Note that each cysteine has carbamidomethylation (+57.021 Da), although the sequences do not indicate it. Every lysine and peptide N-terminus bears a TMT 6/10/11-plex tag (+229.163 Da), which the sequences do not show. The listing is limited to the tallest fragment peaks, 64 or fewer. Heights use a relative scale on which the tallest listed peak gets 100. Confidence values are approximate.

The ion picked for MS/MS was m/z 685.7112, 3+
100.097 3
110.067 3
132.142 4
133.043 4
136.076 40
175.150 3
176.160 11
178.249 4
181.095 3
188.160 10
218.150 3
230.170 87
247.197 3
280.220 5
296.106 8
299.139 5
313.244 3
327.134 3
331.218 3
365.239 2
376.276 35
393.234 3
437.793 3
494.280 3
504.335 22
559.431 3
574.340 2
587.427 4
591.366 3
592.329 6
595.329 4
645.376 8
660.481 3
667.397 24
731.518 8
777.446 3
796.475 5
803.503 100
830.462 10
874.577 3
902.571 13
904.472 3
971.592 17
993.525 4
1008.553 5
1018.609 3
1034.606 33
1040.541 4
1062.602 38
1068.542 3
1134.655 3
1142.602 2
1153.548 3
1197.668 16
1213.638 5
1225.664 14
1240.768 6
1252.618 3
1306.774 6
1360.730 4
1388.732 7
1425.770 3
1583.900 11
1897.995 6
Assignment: KTDVCYYYQK
Est. probability: 99%
Modified residues: only the fixed ones
Molecular formula: C86[13C]12H150N17[15N]3O25S
Calculated monoisotopic mass: 2054.1115 Da
Explained intensity: 71%
Bonds covered: 8 of 9
Protein's organism: Homo sapiens
Observed mass: 2054.112 Da
Residues whose order the peaks leave open: T2-D3
Annotated peaks: imm(C(cam)) 133.043, imm(Y) 136.076, tag ion 230.170, int. YY-CO 299.139, int. YY 327.134, y1 376.276, y2 504.335, a1 559.431, b1 587.427, a2 660.481, y3 667.397, b3 803.503, y4 830.462, a4 874.577, b4 902.571, y5 993.525, a5 1034.606, b5 1062.602, y6 1153.548, a6 1197.668, b6 1225.664, y7 1252.618, a7 1360.730, b7 1388.732

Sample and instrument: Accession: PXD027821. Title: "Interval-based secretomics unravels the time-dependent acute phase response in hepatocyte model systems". The sample was sourced from Homo sapiens. Secretomes dried, processed by SP3, digested with trypsin/LysC, TMT-labelled, pooled, high-pH reversed-phase fractionated into 8 fractions; nanoLC C18 50 cm, DDA on Q Exactive Plus or Orbitrap Fusion Lumos. enzyme=trypsin.